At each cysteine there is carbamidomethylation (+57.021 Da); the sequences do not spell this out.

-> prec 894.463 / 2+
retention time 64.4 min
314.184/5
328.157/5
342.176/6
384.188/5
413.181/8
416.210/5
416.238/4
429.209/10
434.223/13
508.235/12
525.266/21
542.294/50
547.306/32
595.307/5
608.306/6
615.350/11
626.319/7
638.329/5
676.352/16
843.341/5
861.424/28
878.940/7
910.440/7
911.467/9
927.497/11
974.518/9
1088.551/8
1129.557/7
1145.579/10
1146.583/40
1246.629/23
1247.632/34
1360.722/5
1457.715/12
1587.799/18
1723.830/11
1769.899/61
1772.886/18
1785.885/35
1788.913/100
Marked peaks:
434.223 → y4
547.306 → y5 +I
676.352 → y6 +E
861.424 → y8 +NA
974.518 → y9 +I
1088.551 → y10 +N
1145.579 → y11 +G
1246.629 → y12 +T
1587.799 → y15 +NNL
429.209 → b4
542.294 → b5 +L
927.497 → b9
416.210 → y4-H2O
525.266 → b5-NH3
626.319 → b6-NH3
342.176 → internal LNN
1247.632 → y12 isotope
Best candidate: SLNNLTGNINAEIESAK (confidence 0.99)
PTMs: none
Molecular formula: C74H126N22O29
Monoisotopic mass: 1786.9061 Da
Bond coverage: 10 of 16
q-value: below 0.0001
Source protein: Sec-independent protein translocase protein TatA (SAMN05444388_101129, A0A1M5FVZ8)
Protein positions: 63-79
Order not fixed by the main ion series: S1-L2, N10-A11, E14-K17

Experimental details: The sample was obtained from Flavobacterium johnsoniae. Recorded for this sample: medium: CYE medium. The proteins had been digested by trypsin. The peptides were measured on timsTOF Pro.